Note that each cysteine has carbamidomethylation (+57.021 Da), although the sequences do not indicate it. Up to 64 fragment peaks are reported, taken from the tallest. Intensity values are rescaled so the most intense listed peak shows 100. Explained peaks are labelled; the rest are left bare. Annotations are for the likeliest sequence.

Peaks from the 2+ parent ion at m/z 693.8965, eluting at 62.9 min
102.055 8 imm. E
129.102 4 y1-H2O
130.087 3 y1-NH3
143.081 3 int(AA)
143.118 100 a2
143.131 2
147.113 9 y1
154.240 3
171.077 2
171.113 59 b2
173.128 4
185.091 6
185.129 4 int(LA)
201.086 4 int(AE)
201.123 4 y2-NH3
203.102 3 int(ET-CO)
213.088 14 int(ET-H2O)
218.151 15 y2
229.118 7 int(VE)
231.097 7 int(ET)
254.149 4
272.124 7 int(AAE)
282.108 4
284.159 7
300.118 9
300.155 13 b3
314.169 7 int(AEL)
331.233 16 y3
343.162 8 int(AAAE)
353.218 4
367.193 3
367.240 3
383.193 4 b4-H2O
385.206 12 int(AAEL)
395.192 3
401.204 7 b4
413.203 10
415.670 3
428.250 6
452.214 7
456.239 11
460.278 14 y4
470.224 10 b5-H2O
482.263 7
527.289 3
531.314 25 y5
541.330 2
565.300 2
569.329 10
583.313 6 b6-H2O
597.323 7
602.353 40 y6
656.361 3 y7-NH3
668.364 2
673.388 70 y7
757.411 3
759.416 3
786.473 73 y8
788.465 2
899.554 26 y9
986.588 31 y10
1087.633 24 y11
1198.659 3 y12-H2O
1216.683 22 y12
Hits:
- AVETSLLAAAELAK (confidence 99%)
Modified residues: none
Chemical formula: C61H107N15O21
Explained intensity: 83%
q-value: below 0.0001
Protein: Pyruvate dehydrogenase E1 component subunit beta, mitochondrial (Pdhb, Q7K5K3)
Taxon: Drosophila melanogaster
Measured neutral mass: 1385.778 Da
Order not fixed by the main ion series: A1-V2

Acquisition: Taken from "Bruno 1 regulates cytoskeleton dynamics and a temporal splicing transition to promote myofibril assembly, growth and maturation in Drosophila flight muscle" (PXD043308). The sample was prepared from Drosophila melanogaster. Conditions of this sample: material: flight muscle. Digestion: trypsin. These are HCD spectra acquired on Q Exactive HF.